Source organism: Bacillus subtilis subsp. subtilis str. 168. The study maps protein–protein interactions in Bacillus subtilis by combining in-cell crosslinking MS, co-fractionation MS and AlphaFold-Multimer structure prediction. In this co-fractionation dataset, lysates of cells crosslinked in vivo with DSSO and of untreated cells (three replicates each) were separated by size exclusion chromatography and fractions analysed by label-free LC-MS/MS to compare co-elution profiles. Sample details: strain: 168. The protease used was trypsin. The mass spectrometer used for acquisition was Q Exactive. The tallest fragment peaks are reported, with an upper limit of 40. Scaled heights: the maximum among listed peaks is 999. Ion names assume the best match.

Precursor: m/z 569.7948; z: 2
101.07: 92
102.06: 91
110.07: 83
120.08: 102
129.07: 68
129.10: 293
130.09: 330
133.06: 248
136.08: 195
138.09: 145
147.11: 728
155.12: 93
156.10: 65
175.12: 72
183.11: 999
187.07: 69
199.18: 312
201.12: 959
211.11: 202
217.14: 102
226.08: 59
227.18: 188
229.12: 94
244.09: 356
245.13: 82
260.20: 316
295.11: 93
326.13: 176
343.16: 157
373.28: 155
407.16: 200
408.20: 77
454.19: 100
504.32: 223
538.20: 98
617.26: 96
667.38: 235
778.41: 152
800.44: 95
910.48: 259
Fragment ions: 147.11: y1 | 260.20: y2 | 373.28: y3 | 504.32: y4 | 667.38: y5 | 910.48: y7 | 229.12: b2 | 129.10: y1-H2O | 130.09: y1-NH3 | 778.41: y6-NH3 | 211.11: b2-H2O | 326.13: b3-H2O | 454.19: b4-H2O | 617.26: b5-H2O | 102.06: a1 | 201.12: a2 | 199.18: int(LI-CO) | 217.14: int(ML-CO) | 227.18: int(LI) | 244.09: int(DQ) | 245.13: int(ML) | 295.11: int(YM) | 343.16: int(VDQ) | 407.16: int(DQY) | 408.20: int(YML) | 538.20: int(DQYM) | 101.07: Q immonium | 136.08: Y immonium
Proposed peptide: EVDQYMLIK
Posterior probability: 0.99
Mods: none
Molecular formula: C51H83N11O16S
Theoretical neutral mass: 1137.5740 Da
Share of listed intensity explained: 75%
Cleavages seen: 6 of 8
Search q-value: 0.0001
Source protein: Isoleucine--tRNA ligase (ileS, Q45477)
Protein positions: 675-683
Order not fixed by the main ion series: E1-V2, D3-Q4